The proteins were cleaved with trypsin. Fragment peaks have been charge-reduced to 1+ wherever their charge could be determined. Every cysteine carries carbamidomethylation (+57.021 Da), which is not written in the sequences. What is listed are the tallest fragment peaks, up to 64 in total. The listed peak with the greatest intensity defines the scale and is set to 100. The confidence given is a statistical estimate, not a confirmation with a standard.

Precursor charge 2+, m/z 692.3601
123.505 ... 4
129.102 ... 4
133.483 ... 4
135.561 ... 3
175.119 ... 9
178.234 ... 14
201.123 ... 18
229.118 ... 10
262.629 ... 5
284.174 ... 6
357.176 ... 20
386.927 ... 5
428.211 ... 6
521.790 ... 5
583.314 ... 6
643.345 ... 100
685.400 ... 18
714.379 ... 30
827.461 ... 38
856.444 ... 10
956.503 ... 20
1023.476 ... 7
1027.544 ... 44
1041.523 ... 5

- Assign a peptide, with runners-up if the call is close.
  * DLQAELAPPHHR | confident, 99%

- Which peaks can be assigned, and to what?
  175.12 y1, 201.12 a2, 229.12 b2, 357.18 b3, 428.21 b4, 643.35 y5, 714.38 y6, 827.46 y7, 956.50 y8, 1027.54 y9

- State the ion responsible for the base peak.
  The ion y5 gives the peak at m/z 643.345; it corresponds to the last 5 residues (PPHHR), charge 1+.